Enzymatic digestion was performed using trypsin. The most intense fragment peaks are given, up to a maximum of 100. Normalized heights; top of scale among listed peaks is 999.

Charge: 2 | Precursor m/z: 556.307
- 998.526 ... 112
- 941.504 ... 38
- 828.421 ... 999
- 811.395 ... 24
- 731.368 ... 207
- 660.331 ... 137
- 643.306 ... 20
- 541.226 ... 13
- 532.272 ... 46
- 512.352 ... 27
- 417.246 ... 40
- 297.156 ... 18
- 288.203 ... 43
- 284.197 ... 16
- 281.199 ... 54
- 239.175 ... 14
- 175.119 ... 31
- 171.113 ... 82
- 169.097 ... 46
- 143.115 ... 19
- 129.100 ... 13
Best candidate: IGLPAQDELR
Estimated confidence: 99%
Modified residues: none | Bonds covered: 9 of 9 | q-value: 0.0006 | Neutral mass: 1110.599 Da | Cleavage: one end was not made by the enzyme | Order not fixed by the main ion series: none
Ion assignments:
169.10,internal-PA
171.11,b2
175.12,y1
284.20,b3
288.20,y2
297.16,internal-PAQ
417.25,y3
532.27,y4
541.23,internal-PAQDE
643.31,y5-NH3
660.33,y5
731.37,y6
811.40,y7-NH3
828.42,y7
941.50,y8
998.53,y9